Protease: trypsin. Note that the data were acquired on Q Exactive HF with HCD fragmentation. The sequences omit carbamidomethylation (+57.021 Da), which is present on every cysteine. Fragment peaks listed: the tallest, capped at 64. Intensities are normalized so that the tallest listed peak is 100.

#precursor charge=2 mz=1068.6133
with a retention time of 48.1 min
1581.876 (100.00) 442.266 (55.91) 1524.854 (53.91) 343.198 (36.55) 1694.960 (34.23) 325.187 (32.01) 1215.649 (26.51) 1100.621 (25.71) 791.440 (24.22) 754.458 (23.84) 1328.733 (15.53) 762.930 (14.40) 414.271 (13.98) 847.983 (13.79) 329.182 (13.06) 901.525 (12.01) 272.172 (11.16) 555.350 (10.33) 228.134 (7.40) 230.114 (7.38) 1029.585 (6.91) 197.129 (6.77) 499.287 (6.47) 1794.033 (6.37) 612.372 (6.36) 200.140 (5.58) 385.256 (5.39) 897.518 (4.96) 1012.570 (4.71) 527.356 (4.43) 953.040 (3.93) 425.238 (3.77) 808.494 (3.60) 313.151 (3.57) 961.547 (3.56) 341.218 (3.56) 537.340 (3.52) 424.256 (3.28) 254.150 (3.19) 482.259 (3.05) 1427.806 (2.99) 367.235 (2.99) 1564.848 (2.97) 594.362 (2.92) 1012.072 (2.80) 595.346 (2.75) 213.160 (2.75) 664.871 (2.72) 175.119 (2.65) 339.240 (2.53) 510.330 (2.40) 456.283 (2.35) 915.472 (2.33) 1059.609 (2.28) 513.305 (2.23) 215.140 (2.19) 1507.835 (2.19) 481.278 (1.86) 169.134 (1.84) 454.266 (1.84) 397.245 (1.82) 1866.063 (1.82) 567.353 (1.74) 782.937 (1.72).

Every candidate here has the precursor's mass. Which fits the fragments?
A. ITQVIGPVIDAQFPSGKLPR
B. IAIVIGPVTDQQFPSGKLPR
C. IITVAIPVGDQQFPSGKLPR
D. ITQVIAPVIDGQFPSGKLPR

Best fit: A
Matched b and y ions by option: 27 for A, 7 for B, 7 for C and 18 for D.

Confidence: 0.99
Peak assignments: {"y15": 1581.876, "b4": 442.266, "y14": 1524.854, "b3": 343.198, "y16": 1694.960, "b3-H2O": 325.187, "y11": 1215.649, "y10": 1100.621, "y15++": 791.440, "y7": 754.458, "y12": 1328.733, "y14++": 762.930, "a4": 414.271, "y16++": 847.983, "TQV internal": 329.182, "y8": 901.525, "y2": 272.172, "b5": 555.350, "QV internal": 228.134, "TQ internal": 230.114, "y9": 1029.585, "b2-H2O": 197.129, "y17": 1794.033, "b6": 612.372, "QV-CO internal": 200.140, "y3": 385.256, "y17++": 897.518, "y19++ 13C": 1012.570, "a5": 527.356, "y18-NH3++": 953.040, "b4-NH3": 425.238, "b8": 808.494, "y18++": 961.547, "QVI internal": 341.218, "b5-H2O": 537.340, "b4-H2O": 424.256, "GPV internal": 254.150, "y13": 1427.806, "VIGP internal": 367.235, "y15-NH3": 1564.848, "b6-H2O": 594.362, "y19++": 1012.072, "b6-NH3": 595.346, "VI internal": 213.160, "y12++": 664.871, "y1": 175.119, "KLP internal": 339.240, "parent-H2O++": 1059.609, "b2": 215.140, "y14-NH3": 1507.835}